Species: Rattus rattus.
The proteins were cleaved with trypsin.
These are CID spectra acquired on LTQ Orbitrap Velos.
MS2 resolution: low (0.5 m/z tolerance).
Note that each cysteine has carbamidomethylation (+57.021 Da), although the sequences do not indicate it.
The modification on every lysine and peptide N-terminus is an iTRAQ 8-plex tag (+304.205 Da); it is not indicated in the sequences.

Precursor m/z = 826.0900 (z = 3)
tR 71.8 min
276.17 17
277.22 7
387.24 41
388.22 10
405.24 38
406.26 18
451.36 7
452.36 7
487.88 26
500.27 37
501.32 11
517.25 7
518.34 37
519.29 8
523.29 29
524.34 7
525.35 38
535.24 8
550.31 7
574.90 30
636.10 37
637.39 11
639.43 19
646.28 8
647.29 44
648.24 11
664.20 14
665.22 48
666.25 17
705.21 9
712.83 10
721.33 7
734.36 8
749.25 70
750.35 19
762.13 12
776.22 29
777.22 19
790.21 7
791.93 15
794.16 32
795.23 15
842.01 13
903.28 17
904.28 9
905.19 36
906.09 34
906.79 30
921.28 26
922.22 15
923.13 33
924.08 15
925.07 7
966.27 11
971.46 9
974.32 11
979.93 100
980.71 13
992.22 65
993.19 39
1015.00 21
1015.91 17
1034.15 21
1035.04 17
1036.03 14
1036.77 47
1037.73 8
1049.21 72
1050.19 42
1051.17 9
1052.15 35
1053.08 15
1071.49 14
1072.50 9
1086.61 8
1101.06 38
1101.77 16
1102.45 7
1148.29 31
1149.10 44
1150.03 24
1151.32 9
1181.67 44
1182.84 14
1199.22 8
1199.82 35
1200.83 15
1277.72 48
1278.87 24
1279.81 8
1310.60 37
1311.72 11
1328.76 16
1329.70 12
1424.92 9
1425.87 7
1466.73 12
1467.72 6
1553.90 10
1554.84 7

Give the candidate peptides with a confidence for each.
VGEGFEEETVDGRKCR
Est. probability: 98%

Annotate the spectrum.
y9++ = 712.83, y10+++ = 518.34, y11++ = 842.01, y15++ = 1036.77, b5+ = 794.16, b7+ = 1052.15, b14++ = 1071.49, b15++ = 1151.32, b5-H2O+ = 776.22, b7-H2O+ = 1034.15, y3-H2O+ or b11++ = 749.25, y4-H2O+ or b6-H2O+ = 905.19, y4+ or b6+ = 923.13, b5+ 13C = 795.23, b7-H2O+ 13C = 1035.04, b7+ 13C = 1053.08

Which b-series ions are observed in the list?
b5, b7, b14 and b15.

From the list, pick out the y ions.
y9, y10, y11 and y15.

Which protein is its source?
Cellular retinoic acid-binding protein 1 (Crabp1, P62966, Rattus norvegicus), residues 68 to 83.